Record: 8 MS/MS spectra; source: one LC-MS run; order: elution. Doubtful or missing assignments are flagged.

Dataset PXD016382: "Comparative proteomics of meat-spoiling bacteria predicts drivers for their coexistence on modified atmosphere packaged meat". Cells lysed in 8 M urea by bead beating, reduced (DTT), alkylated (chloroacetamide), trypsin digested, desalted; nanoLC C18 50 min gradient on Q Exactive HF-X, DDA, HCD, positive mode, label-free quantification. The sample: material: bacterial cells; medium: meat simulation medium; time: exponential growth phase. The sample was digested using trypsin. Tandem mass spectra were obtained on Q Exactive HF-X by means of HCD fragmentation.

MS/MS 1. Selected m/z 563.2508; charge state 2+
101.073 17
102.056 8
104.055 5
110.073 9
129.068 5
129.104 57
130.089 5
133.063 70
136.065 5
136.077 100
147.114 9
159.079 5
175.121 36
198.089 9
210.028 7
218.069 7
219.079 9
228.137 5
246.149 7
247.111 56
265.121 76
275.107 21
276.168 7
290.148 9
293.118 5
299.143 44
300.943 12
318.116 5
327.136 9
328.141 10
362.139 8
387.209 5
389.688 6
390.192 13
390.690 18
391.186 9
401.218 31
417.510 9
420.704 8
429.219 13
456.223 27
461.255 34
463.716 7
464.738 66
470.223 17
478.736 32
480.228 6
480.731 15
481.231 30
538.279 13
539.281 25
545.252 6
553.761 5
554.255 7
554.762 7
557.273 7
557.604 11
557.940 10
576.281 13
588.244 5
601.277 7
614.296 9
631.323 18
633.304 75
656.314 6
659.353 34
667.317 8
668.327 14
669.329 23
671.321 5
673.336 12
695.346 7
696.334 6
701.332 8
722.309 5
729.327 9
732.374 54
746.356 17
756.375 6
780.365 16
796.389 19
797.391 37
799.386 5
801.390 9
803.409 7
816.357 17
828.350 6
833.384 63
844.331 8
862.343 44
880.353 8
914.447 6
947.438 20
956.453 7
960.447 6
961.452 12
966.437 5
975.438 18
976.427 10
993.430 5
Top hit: EYSDDRNIN
Reliability: 0.99
Lower-ranked matches: n/a
Matched peaks: a1 (102.056), y1 (133.063), Imm-Y (136.077), y2-18 (228.137), y2 (246.149), a2 (265.121), b2-18 (275.107), b2 (293.118), b3-18 (362.139), precursor-18(2+) (554.255), y5-17 (614.296), y5 (631.323), y6-17 (729.327), y6 (746.356), y7-17 (816.357), y7 (833.384), b7-18 (862.343), b7 (880.353), b8-18 (975.438), b8-17 (976.427), b8 (993.430)

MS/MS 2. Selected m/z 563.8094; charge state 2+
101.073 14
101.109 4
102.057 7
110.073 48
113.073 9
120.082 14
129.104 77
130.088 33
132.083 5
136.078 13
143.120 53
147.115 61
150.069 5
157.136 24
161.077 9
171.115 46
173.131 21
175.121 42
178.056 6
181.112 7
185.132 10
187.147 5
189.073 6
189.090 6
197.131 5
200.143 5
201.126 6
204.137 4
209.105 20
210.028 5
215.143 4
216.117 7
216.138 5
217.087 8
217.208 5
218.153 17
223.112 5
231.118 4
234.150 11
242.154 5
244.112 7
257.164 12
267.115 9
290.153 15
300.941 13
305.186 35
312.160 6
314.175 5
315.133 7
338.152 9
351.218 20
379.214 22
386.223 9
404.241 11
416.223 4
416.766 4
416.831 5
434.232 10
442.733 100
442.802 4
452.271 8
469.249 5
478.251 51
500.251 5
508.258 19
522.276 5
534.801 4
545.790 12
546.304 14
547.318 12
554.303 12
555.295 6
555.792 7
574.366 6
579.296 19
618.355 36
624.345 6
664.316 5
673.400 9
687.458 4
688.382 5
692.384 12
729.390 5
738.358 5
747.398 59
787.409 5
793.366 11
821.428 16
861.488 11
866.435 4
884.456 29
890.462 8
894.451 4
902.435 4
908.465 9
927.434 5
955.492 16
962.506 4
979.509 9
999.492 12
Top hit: GLAHEALESAK isolated at M+1
Reliability: 0.99
Lower-ranked matches: n/a
Matched peaks: Imm-K (101.109), Imm-E (102.057), Imm-H (110.073), y1-18 (129.104), y1-17 (130.088), a2 (143.120), y1 (147.115), internal LA-28 (157.136), b2 (171.115), internal AH-28 (181.112), internal LA (185.132), internal ES-28 (189.090), y2-18 (200.143), y2-17 (201.126), internal AH (209.105), internal ES (217.087), y2 (218.153), b3 (242.154), internal HE (267.115), b6(2+) (290.153), y3 (305.186), internal EAL (314.175), internal AHE (338.152), a4 (351.218), b4 (379.214), y4-18 (416.223), y4 (434.232), y8(2+) (442.733), y9-18(2+) (469.249), y9(2+) (478.251), b5 (508.258), y10(2+) (534.801), y5 (547.318), precursor-18(2+) (554.303), b6 (579.296), y6 (618.355), b7 (692.384), y7-18 (729.390), y7 (747.398), b8 (821.428), y8 (884.456), b9 (908.465), y9 (955.492)

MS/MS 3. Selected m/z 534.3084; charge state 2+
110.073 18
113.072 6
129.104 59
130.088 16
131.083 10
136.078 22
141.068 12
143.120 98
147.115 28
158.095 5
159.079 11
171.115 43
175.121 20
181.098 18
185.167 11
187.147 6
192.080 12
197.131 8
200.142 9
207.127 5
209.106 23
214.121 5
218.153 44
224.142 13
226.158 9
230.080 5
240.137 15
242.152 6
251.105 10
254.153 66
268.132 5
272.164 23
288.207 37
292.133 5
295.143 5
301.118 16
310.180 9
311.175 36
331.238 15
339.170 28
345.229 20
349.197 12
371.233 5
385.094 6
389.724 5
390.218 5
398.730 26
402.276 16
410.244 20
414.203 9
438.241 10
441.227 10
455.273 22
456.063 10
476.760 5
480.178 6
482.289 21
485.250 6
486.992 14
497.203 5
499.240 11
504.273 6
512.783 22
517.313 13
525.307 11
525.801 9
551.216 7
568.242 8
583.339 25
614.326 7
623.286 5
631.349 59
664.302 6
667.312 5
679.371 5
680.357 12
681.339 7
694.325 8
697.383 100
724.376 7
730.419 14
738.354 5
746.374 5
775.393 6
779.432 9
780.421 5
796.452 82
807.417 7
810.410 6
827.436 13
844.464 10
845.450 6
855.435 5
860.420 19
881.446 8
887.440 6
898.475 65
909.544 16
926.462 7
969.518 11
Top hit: GTIVNTHGIR
Reliability: 0.99
Lower-ranked matches: n/a
Matched peaks: Imm-H (110.073), a2 (131.083), b2-18 (141.068), y1-17 (158.095), b2 (159.079), y1 (175.121), b3-18 (254.153), b3 (272.164), y2 (288.207), y3 (345.229), y6(2+) (349.197), b4 (371.233), y7-18(2+) (389.724), y7-17(2+) (390.218), y7(2+) (398.730), y8(2+) (455.273), y4 (482.289), precursor-18(2+) (525.307), y5 (583.339), y6-18 (679.371), y6-17 (680.357), y6 (697.383), y7-17 (779.432), y7 (796.452), y8 (909.544)

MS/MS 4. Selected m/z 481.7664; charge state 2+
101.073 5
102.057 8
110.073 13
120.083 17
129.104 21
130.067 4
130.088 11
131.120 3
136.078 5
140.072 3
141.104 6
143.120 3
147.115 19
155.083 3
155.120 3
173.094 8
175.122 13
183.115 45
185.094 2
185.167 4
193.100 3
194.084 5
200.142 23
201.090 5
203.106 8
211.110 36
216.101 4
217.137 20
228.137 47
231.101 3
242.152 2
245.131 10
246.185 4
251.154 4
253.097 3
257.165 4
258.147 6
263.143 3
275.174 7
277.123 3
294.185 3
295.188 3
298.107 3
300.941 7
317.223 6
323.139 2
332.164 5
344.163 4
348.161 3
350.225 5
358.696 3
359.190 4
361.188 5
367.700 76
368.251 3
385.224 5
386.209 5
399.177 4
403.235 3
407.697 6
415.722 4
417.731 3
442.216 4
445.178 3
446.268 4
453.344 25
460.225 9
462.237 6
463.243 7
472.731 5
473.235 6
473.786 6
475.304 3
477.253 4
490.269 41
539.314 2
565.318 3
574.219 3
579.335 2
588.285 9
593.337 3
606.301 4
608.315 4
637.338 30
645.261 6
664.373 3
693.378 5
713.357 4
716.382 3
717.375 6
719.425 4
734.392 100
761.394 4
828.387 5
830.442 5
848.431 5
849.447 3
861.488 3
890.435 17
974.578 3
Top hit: LNPFSQQK isolated at M+1
Reliability: 0.99
Lower-ranked matches: n/a
Matched peaks: Imm-Q (101.073), Imm-F (120.083), y1-18 (129.104), y1-17 (130.088), y1 (147.115), a2 (200.142), b2-17 (211.110), internal SQ (216.101), internal PF-28 (217.137), b2 (228.137), internal PF (245.131), y2-18 (257.165), y2-17 (258.147), y2 (275.174), internal PFS (332.164), internal SQQ (344.163), y6-18(2+) (358.696), y6-17(2+) (359.190), y6(2+) (367.700), y3-18 (385.224), y3-17 (386.209), y3 (403.235), internal PFSQ (460.225), y4 (490.269), internal PFSQQ (588.285), y5 (637.338), y6-18 (716.382), y6 (734.392), y7 (848.431)

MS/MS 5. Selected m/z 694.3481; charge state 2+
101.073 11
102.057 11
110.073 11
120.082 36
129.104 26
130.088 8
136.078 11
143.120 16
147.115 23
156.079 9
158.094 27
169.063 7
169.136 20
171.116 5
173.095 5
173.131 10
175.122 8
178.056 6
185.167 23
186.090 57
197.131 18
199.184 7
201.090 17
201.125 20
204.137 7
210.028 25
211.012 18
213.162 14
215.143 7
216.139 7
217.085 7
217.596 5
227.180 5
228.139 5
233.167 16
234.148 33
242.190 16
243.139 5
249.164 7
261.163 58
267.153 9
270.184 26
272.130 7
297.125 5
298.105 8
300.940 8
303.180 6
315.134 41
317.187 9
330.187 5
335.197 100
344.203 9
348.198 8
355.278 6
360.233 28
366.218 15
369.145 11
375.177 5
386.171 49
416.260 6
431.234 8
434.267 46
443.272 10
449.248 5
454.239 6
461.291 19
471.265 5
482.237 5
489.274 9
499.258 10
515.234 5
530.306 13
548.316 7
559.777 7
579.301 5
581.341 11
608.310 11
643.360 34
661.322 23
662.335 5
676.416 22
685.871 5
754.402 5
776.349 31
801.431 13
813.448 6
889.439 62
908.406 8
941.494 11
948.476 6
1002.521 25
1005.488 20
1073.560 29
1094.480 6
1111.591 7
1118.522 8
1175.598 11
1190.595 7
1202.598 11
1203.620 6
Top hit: NAEAILDGN(deam)NVEK
Reliability: 0.65
Lower-ranked matches: NAEAIIDGN(deam)NVEK - 0.30
Matched peaks (top candidate): Imm-E (102.057), y1-18 (129.104), y1-17 (130.088), y1 (147.115), a2 (158.094), b2-17 (169.063), b2 (186.090), internal AEA (272.130), b3-18 (297.125), b3-17 (298.105), b3 (315.134), b4-17 (369.145), b4 (386.171), y4-18 (471.265), y4 (489.274), b5 (499.258), y6 (661.322), y7 (776.349), y8 (889.439), y9 (1002.521), y10 (1073.560), y11 (1202.598)

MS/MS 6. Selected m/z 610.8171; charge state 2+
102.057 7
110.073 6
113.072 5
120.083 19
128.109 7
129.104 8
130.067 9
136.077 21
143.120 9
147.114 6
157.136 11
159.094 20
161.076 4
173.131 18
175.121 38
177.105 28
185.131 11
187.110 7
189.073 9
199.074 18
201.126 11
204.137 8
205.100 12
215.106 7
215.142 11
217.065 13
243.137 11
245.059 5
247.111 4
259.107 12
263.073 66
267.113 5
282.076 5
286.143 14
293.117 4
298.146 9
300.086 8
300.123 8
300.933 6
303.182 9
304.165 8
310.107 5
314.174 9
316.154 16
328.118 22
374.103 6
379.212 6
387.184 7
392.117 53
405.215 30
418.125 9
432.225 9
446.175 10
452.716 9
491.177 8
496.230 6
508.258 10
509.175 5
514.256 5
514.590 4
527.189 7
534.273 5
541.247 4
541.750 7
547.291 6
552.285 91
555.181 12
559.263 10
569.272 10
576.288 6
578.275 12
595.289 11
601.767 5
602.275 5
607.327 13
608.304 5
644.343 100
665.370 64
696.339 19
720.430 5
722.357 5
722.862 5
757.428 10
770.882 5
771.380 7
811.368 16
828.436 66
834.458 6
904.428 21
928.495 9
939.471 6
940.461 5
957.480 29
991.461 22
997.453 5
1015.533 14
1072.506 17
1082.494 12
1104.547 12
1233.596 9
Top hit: GFSGNLPGSLDR isolated at M+1
Reliability: 0.99
Lower-ranked matches: n/a
Matched peaks: Imm-F (120.083), y1 (175.121), a2 (177.105), b2 (205.100), b5-17 (446.175), y5 (547.291), b6-17 (559.263), b6 (576.288), y6 (644.343), y7 (757.428), y9 (928.495), y10 (1015.533)

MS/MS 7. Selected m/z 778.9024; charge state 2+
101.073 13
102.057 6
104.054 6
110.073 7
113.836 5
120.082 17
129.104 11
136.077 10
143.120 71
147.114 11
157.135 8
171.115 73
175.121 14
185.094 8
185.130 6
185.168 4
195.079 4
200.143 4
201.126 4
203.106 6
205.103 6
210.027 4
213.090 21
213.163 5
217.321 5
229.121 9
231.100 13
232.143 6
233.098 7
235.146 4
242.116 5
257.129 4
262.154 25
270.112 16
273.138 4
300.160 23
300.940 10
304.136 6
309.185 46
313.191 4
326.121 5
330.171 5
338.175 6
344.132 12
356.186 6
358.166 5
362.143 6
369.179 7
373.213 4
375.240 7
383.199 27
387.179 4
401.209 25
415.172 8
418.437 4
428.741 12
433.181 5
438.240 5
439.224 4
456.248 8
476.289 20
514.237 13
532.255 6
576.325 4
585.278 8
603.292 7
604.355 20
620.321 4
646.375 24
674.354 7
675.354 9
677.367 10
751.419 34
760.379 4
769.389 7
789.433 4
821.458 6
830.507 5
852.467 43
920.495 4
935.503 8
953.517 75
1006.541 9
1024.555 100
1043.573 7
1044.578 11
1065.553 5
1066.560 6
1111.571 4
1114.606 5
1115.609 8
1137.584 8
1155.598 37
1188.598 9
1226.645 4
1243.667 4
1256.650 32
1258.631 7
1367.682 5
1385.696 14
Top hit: AVETMATTFQTISR isolated at M+1
Reliability: 0.99
Lower-ranked matches: n/a
Matched peaks: Imm-Q (101.073), Imm-E (102.057), Imm-M (104.054), Imm-F (120.082), a2 (143.120), b2 (171.115), y1 (175.121), internal TT-18 (185.094), internal IS (201.126), internal TT (203.106), internal TM-28 (205.103), internal ET-18 (213.090), internal VE (229.121), internal ET (231.100), internal TM (233.098), y2 (262.154), b3 (300.160), internal TMA (304.136), internal VET (330.171), internal ETM-18 (344.132), internal ETM (362.143), a4 (373.213), y3 (375.240), b4-18 (383.199), b4 (401.209), internal ETMA (433.181), y4 (476.289), b5-18 (514.237), b5 (532.255), b6-18 (585.278), b6 (603.292), y5 (604.355), y6 (751.419), y7 (852.467), y8-18 (935.503), y8 (953.517), y9-18 (1006.541), y9 (1024.555), y10-18 (1137.584), y10 (1155.598), y11 (1256.650), y12-18 (1367.682), y12 (1385.696)

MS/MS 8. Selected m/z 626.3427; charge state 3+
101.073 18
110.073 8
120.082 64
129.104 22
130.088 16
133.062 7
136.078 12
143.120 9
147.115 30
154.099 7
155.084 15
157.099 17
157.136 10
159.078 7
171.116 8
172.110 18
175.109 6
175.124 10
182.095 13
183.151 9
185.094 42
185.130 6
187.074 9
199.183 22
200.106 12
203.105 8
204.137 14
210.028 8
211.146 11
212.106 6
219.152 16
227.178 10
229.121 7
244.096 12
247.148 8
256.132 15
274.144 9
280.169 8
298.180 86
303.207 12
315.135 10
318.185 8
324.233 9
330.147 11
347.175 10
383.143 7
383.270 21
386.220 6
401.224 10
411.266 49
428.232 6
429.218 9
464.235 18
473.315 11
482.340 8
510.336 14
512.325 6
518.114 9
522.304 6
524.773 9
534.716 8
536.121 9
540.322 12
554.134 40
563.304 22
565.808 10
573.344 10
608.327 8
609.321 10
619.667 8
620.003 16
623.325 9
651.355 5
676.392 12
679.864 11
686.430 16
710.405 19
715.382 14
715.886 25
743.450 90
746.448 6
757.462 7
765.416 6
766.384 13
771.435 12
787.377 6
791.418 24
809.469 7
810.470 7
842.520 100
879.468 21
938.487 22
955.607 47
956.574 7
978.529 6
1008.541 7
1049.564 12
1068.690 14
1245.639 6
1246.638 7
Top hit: QAFVALDSSFVHNQAIK isolated at M+2
Reliability: 0.99
Lower-ranked matches: n/a
Matched peaks: a1 (101.073), Imm-H (110.073), Imm-F (120.082), y1-18 (129.104), y1-17 (130.088), y1 (147.115), a2 (172.110), b2-18 (182.095), b2 (200.106), b3-17 (330.147), b3 (347.175), b4-18 (428.232), b4-17 (429.218), y10(2+) (565.808), y5 (573.344), precursor-18(3+) (619.667), precursor-18(3+) 13C (620.003), y11(2+) (623.325), y12(2+) (679.864), y6 (710.405), y13(2+) (715.382), y13(2+) 13C (715.886), y7 (809.469), y7 13C (810.470), y11 (1245.639), y11 13C (1246.638)